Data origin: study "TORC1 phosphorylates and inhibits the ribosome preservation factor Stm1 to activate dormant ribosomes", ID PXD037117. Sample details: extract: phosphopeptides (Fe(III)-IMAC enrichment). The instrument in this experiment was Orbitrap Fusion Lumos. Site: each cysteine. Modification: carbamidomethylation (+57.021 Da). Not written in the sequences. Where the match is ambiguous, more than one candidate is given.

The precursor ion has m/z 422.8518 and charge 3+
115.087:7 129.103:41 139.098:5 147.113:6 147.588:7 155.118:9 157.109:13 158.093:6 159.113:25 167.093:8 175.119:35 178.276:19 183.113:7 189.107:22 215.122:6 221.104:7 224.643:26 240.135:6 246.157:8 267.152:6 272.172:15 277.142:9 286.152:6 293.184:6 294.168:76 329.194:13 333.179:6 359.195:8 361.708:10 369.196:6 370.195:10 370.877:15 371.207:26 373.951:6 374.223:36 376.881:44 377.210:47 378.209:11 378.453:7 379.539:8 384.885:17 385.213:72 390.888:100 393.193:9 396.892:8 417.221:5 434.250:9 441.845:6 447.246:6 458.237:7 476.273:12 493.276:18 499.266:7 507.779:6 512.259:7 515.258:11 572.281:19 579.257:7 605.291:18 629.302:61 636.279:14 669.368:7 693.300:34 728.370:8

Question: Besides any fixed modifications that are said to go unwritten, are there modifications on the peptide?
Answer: Yes. Modification(s): phosphorylation on T3 and oxidation on M9.

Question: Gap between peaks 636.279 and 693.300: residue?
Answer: Observed 57.021, residue mass 57.021, matched to glycine (G).

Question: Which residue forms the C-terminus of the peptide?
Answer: Arginine, i.e. R.

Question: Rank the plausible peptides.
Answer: RHT[+79.9663]VGGGEM[+15.9949]AR
Conf.: very high, 99%
Other contenders: none

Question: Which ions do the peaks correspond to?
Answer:
147.588 b2(2+)
157.109 y1-H2O
158.093 y1-NH3
175.119 y1
189.107 b3-H3PO4(2+)
246.157 y2
267.152 b5-H3PO4(2+)
277.142 b2-NH3
294.168 b2
329.194 y3-CH4SO
393.193 y3
458.237 y4-CH4SO
476.273 b4-H3PO4
515.258 y5-CH4SO
572.281 y6-CH4SO
579.257 y5
629.302 y7-CH4SO
636.279 y6
693.300 y7
728.370 y8-CH4SO

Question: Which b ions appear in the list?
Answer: b2.

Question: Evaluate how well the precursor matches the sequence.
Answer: A theoretical m/z of 422.8518 puts the error at 0.0 ppm.

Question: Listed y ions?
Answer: y1, y2, y3, y5, y6 and y7.

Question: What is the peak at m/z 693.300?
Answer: Assignment for m/z 693.300: y7, i.e. the last 7 residues (GGGEMAR), charge 1+.